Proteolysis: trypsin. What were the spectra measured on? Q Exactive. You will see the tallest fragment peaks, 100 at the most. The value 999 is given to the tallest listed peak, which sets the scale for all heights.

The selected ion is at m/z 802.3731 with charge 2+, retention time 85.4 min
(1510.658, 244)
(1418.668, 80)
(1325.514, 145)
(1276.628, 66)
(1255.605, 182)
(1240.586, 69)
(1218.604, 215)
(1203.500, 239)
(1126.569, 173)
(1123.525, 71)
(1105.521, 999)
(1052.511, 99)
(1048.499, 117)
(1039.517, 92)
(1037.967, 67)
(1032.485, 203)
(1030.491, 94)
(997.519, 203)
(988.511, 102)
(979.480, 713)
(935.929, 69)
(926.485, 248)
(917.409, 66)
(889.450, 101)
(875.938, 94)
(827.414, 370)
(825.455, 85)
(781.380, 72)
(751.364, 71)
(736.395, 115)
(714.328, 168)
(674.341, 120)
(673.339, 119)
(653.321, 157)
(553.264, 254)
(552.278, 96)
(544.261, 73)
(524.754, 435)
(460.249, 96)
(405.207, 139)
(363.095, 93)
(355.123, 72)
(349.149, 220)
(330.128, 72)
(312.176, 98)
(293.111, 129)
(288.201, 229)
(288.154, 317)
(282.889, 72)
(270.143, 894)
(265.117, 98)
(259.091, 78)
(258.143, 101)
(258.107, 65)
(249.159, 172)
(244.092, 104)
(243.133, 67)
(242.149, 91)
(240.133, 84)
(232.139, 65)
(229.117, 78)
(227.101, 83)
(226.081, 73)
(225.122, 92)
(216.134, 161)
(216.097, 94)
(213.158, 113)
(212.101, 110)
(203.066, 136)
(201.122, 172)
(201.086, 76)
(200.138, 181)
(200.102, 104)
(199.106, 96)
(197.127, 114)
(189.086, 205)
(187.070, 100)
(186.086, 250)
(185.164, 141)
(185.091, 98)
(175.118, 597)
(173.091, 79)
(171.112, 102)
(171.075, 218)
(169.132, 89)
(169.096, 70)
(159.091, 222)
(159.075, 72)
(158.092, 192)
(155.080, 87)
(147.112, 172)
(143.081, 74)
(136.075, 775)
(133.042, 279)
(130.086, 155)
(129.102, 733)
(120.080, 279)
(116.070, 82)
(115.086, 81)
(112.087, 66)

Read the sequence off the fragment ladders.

The neutral mass calculated from the precursor m/z 802.3731 and charge 2+ is 1602.732 Da.

y series from the C-terminal end, starting value H2O + H+ (19.018):
y1 175.118: +156.100 = R
y2 312.176: +137.058 = H
y(n) 714.328: +402.152 = an unread stretch
y(n) 827.414: +113.086 = L/I
y(n) 926.485: +99.071 = V
y(n) 997.519: +71.034 = A
y(n) 1126.569: +129.050 = E
y(n) 1255.605: +129.036 = E
y(n) 1418.668: +163.063 = Y
Remaining mass between the last y ion and MH+: 185.07 = possibly A + N, or G + Q (order not shown)

With a proton (1.007) as the starting point, the b ladder from the N-terminus reads:
b2 186.086: +185.079 = possibly A + N, or G + Q (order not shown)
b3 349.149: +163.063 = Y

Putting the steps together: [185.079 Da]YEEAVL[402.152 Da]HR. This is not a full sequence. Any L could be I.

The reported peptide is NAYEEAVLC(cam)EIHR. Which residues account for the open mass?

185.079 Da is NA, whose residues add up to 185.080.
402.152 Da is C(cam)EI, whose residues add up to 402.157.
The peptide's calculated mass is 1602.746 Da.

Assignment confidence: very likely, 90%
Matched peaks:
112.087: imm(R-NH3)
133.042: imm(C(cam))
136.075: imm(Y)
158.092: a2
175.118: y1
186.086: b2
312.176: y2
330.128: internal-EEA
349.149: b3
405.207: y6-H2O²⁺
714.328: y5
827.414: y6
926.485: y7
997.519: y8
1126.569: y9
1255.605: y10
1418.668: y11